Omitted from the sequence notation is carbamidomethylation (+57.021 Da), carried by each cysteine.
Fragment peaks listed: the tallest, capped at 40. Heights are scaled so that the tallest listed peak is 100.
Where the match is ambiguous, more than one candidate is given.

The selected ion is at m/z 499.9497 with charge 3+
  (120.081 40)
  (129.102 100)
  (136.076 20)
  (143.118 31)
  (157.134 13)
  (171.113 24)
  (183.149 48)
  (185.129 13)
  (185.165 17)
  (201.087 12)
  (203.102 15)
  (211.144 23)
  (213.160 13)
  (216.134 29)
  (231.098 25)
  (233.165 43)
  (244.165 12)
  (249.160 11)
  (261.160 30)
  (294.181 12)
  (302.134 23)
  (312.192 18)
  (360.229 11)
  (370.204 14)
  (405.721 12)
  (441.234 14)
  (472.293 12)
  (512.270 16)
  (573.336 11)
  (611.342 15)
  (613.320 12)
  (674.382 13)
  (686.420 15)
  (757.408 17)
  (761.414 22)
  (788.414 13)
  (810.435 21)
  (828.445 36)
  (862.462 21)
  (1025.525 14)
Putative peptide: LFVLYTSGSTGKPK
Chance of being right: 99%
Modified residues: none
Precursor mass error: +2.3 ppm
Explained intensity: 38%
Cleavages seen: 7 of 13
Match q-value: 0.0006
Observed mass: 1496.827 Da
Residues whose order the peaks leave open: L1-F2, G8-K12, P13-K14
Assigned peaks:
  244.165 y2
  674.382 y7
  761.414 y8
  862.462 y9
  1025.525 y10
  261.160 b2
  360.229 b3
  129.102 y1-18
  233.165 a2
  120.081 imm F
  136.076 imm Y

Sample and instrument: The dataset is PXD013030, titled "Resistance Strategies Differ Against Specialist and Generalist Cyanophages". Experimental condition: organism: Synechococcus; treatment: cyanophage infection. The peptides come from proteins digested with trypsin. Fragment spectra were generated by HCD and measured on Q Exactive.